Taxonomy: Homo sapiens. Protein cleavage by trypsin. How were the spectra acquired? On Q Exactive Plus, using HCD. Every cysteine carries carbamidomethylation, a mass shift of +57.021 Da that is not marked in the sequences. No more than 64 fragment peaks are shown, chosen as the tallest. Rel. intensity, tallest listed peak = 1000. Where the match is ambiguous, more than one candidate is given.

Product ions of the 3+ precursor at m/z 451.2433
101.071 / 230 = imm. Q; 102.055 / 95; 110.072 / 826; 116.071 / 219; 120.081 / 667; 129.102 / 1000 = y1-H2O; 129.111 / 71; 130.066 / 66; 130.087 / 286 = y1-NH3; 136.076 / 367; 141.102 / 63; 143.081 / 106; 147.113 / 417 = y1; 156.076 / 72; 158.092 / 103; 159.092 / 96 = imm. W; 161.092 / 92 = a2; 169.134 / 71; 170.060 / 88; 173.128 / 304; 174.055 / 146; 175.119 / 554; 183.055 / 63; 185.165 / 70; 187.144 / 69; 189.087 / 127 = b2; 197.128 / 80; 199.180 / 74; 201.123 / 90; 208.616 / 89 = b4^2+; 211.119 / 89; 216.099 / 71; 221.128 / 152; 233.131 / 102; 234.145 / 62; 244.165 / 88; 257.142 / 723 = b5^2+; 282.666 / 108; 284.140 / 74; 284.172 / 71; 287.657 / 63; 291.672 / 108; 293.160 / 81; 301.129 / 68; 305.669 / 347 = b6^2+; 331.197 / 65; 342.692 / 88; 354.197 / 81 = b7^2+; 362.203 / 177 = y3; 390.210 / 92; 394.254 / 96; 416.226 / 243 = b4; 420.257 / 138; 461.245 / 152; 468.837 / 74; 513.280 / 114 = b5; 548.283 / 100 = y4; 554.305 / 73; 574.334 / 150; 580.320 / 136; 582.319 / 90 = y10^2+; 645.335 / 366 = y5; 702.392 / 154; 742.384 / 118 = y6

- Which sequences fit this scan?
  STARPPPPWSQK
Reliability: confident

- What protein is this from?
  Protein SCO1 homolog, mitochondrial (SCO1, O75880), residues 68 to 79.

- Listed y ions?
  y1, y3, y4, y5, y6 and y10.

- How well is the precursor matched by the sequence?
  Referenced to the computed m/z of 451.2421, the error is +2.7 ppm.

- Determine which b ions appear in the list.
  b2, b4, b5, b6 and b7.